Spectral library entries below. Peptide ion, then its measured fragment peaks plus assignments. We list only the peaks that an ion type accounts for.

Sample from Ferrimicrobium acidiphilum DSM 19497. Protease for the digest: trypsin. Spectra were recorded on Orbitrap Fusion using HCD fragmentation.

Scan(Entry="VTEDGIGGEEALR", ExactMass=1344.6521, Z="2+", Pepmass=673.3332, MZ=[731.372, 901.479, 1145.550, 1016.505, 1246.595, 173.129, 201.123, 844.461, 183.113, 175.118], h=[100, 46, 40, 31, 15, 14, 13, 12, 9, 8], ion=["y7", "y9", "y11", "y10", "y12", "a2", "b2", "y8", "b2-H2O", "y1"])
Confidence: confident, 99%

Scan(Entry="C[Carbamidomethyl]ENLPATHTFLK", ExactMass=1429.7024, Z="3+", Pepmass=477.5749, MZ=[457.758, 914.510, 200.139, 262.085, 404.123, 290.080, 746.420, 817.457, 133.042, 471.904, 517.207, 448.753, 645.371, 471.571, 147.112, 508.313, 130.085, 129.102, 387.096, 627.343, 323.189, 228.134, 514.301, 896.500, 409.232, 626.838, 373.713, 260.197, 244.092, 489.213, 571.318, 655.323, 272.070, 503.723, 512.731, 562.812, 169.096, 499.195, 407.266, 728.406, 226.082, 685.301, 364.708, 586.263, 141.101], h=[100, 75, 33, 32, 28, 24, 24, 23, 22, 22, 21, 19, 18, 17, 15, 14, 12, 12, 10, 10, 10, 9, 9, 9, 8, 7, 7, 6, 6, 5, 5, 5, 5, 4, 4, 4, 4, 4, 4, 4, 4, 4, 3, 3, 3], ion=["y8²⁺", "y8", "int NL-CO", "a2", "b3", "b2", "y6", "y7", "a1", "precursor-H2O³⁺ iso1", "b4", "y8-H2O²⁺", "y5", "precursor-H2O³⁺", "y1", "y4", "y1-NH3", "y1-H2O", "b3-NH3", "y11-H2O²⁺ iso1", "y5²⁺", "int NL", "y9²⁺", "y8-H2O", "y7²⁺", "y11-H2O²⁺", "y6²⁺", "y2", "int EN", "a4", "y10²⁺", "int PATHTF", "b2-H2O", "b9-H2O²⁺", "b9²⁺", "y10-NH3²⁺", "int PA", "b4-H2O", "y3", "y6-H2O", "int EN-H2O", "b6", "y6-H2O²⁺", "b10²⁺", "int PA-CO"])
Confidence: confident, 99%